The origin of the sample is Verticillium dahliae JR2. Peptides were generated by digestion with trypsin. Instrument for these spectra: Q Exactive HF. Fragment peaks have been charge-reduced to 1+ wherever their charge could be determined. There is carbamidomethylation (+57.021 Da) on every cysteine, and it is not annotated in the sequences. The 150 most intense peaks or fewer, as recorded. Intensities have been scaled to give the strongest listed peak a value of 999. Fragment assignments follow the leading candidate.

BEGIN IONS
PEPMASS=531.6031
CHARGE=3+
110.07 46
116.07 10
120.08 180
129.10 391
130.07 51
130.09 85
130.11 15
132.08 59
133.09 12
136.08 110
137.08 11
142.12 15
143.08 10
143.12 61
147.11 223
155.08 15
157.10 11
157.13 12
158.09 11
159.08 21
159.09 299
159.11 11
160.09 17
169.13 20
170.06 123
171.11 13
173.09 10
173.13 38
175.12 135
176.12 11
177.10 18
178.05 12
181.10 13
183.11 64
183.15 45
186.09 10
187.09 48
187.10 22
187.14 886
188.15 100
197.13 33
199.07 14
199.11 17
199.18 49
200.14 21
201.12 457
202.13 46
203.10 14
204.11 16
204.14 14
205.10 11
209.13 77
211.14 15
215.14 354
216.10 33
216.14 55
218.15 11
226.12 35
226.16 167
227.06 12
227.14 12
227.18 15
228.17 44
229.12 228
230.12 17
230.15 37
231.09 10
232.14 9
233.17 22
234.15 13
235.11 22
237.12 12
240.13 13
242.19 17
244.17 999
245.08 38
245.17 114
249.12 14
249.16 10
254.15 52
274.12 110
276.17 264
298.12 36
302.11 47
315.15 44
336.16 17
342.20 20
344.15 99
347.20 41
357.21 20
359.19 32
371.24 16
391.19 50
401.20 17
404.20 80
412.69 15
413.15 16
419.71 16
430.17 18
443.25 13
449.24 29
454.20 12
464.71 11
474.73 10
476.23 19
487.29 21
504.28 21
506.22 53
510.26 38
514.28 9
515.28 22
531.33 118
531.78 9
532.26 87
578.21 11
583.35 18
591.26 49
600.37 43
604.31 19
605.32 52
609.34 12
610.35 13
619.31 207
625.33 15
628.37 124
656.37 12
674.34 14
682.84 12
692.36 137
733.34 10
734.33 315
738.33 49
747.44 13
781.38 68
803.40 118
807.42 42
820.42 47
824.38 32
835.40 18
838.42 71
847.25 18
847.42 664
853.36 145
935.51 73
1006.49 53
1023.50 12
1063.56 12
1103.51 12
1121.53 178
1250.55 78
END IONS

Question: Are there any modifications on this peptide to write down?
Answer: No, there is none to report.

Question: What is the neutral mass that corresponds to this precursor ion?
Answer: 1591.787 Da, from (m/z − 1.00728) × 3.

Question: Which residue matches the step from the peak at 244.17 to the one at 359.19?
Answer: The distance between the peaks is 115.02, which fits the residue mass of aspartate (D), 115.03.

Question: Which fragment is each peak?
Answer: 244.17 is y2, 201.12 is a2, 129.10 is y1-H2O, 159.09 is immonium W, 229.12 is b2, 147.11 is y1, 120.08 is immonium F, 226.16 is y2-H2O, 245.17 is y2 13C, 344.15 is b3, 130.09 is y1-NH3, 935.51 is y8, 202.13 is a2 13C, 600.37 is y5, 359.19 is y3, 504.28 is int(FLKD), 487.29 is y4, 430.17 is int(DWQ), 583.35 is y5-NH3, 230.12 is b2 13C, 160.09 is immonium W 13C, 336.16 is int(STF), 625.33 is y10^2+, 130.11 is y1-H2O 13C, 674.34 is y11-NH3^2+, 747.44 is y6, 1063.56 is y9, 682.84 is y11^2+, 227.14 is y2-NH3

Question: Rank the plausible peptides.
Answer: VEDWQSTFLKDPK - 0.99

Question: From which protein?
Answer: Cysteine proteinase 1, mitochondrial (BJF96_g3743, A0AA44WPB0), residues 62 to 74; the same sequence is also encoded elsewhere (other genes: 1).